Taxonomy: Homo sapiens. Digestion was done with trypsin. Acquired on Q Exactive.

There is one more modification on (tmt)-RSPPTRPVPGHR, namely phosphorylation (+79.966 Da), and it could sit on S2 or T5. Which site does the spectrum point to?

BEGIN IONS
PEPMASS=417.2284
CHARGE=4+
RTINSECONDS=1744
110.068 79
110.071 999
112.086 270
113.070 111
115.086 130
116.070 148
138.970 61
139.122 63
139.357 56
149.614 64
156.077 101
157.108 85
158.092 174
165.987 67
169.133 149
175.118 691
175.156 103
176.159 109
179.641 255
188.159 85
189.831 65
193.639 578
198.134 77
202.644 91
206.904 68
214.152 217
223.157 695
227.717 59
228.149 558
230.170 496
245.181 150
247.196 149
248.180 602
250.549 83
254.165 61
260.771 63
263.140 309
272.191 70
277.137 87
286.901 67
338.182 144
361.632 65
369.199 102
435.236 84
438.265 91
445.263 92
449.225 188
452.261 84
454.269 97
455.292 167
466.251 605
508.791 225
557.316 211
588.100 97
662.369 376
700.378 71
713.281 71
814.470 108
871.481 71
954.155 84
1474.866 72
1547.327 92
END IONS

S2 bears the modification, and the peptide is (tmt)-RS(ph)PPTRPVPGHR. Ion(s) b2^2+ at 277.137, y9^2+ at 508.791 and y10^2+ at 557.316: match for S2, no match for T5.

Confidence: 99%
Labelled peaks: 110.071 [immonium H], 112.086 [immonium R-NH3], 157.108 [y1-H2O], 158.092 [y1-NH3], 175.118 [y1], 193.639 [b1^2+], 228.149 [b2-H3PO4^2+], 230.170 [intact tag], 277.137 [b2^2+], 369.199 [y3], 449.225 [y4-NH3], 452.261 [internal PPTR], 455.292 [b2-H3PO4], 466.251 [y4], 508.791 [y9^2+], 557.316 [y10^2+], 662.369 [y6]